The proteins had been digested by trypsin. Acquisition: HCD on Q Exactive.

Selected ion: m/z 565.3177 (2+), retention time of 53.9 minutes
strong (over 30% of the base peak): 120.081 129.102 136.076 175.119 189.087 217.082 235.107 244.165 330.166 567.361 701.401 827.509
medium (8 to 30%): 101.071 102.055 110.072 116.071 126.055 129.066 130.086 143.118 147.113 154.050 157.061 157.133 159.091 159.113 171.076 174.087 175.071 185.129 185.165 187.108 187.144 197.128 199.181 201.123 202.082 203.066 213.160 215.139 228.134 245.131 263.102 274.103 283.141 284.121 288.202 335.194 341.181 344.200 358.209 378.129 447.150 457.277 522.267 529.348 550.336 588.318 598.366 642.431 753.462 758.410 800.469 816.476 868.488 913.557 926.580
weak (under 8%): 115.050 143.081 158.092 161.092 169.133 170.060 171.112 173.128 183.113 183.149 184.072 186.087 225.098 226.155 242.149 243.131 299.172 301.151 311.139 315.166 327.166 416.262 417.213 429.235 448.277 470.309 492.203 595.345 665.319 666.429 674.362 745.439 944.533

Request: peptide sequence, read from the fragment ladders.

Precursor m/z 565.3177, charge 2+, neutral mass 1128.621 Da.

Starting from water plus a proton (19.018), the y series reads from the C-terminus:
y1 147.113: +128.095 = K
y2 244.165: +97.052 = P
y3 358.209: +114.044 = N
y4 457.277: +99.068 = V
y5 588.318: +131.041 = M
y6 701.401: +113.083 = L/I
y7 800.469: +99.068 = V
y8 913.557: +113.088 = L/I
From the final y ion to the whole peptide (MH+): 216.07 = a gap (could be D + T, or E + S, in either order)

b fragments, read from the N-terminus, starting with one proton (1.007):
b2 217.082: +216.075 = a gap (could be C + L/I, or D + T, or E + S, in either order)
b3 330.166: +113.084 = L/I
b4 429.235: +99.069 = V

These steps get as far as (216.075 Da)LVLMVNPK, leaving the gaps open. L is written for L/I.

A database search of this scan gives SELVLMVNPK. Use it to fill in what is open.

216.075 Da is SE, whose residues add up to 216.075.
The peptide's calculated mass is 1128.621 Da.

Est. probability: 0.99
Annotated peaks:
mz,ion
217.08,b2
189.09,a2
129.10,y1-18
701.40,y6
244.17,y2
330.17,b3
358.21,y3
147.11,y1
588.32,y5
102.06,immonium E
800.47,y7
457.28,y4
341.18,y3-17
130.09,y1-17
344.20,int. VLM
913.56,y8
226.16,y2-18
429.24,b4